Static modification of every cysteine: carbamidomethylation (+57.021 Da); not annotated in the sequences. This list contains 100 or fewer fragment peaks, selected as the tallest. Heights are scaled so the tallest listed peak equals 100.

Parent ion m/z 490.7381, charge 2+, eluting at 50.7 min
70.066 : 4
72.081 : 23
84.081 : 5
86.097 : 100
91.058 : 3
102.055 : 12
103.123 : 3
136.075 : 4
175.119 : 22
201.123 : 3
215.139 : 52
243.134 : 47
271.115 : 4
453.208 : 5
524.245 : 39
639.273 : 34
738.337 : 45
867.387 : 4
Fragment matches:
y1	175.119
y3	453.208
y4	524.245
y5	639.273
y6	738.337
y7	867.387
b2	243.134
a2	215.139
imm. V	72.081
imm. L/I	86.097
imm. E	102.055
imm. Y	136.075
Proposed sequence: LEVDAYDR, 99%
Mods: none
Formula: C42H65N11O16
Monoisotopic mass: 979.4611 Da
Matched intensity: 94%
Bond coverage: 6 of 7
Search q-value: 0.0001
Protein match: Photosystem I assembly protein Ycf3 (ycf3, O20031)
Position in protein: 64-71
Neutral mass: 979.462 Da
Residues the ladder does not order: Y6-D7

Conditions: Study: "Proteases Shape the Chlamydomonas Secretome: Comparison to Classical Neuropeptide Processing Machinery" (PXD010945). Source species: Chlamydomonas reinhardtii. Recorded for this sample: material: soluble secretome of mating gametes; extract: SDS-PAGE gel slice, tryptic digest. Proteins were proteolysed with trypsin. What were the spectra measured on? Orbitrap Fusion.